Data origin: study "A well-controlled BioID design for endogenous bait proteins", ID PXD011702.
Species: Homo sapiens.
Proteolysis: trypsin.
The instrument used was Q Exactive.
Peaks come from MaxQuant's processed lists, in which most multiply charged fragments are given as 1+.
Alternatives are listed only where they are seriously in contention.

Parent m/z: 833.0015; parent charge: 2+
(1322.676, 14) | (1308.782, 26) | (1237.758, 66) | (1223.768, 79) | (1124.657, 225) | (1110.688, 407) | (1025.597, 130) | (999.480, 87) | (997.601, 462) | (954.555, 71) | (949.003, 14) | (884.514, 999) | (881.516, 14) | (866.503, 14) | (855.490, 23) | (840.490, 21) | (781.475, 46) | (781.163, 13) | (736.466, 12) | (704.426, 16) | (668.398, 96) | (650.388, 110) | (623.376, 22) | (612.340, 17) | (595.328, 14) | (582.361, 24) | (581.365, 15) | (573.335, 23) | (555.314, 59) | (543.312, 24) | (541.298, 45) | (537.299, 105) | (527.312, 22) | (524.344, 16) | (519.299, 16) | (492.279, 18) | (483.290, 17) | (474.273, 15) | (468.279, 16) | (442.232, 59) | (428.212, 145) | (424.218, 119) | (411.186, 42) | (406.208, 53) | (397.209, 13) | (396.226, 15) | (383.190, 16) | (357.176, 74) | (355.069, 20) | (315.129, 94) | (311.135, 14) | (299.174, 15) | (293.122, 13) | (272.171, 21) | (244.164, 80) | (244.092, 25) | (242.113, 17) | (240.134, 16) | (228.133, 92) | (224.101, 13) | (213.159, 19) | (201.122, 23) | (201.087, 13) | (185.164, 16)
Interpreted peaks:
ion	m/z
IV-CO internal	185.164
b2	201.122
IV internal	213.159
SGP-H2O internal	224.101
b3-H2O	240.134
SGP internal	242.113
y2	272.171
b5-H2O	424.218
b5	442.232
y4	474.273
PSLLL internal	524.344
b6-H2O	537.299
b6	555.314
y5	573.335
b7-H2O	650.388
b7	668.398
y13++	704.426
b8	781.475
y8-H2O	866.503
y8	884.514
y9	997.601
y10	1110.688
y11	1223.768
Match: ISGPSLLLPTIVTTPR
Conf.: 0.99
PTMs: none
Mass error: +0.7 ppm
Cleavages seen: 9 of 15
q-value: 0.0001
Protein match: Cullin-9 (CUL9, Q8IWT3)
Organism: Homo sapiens
Cleavage: one end was not made by the enzyme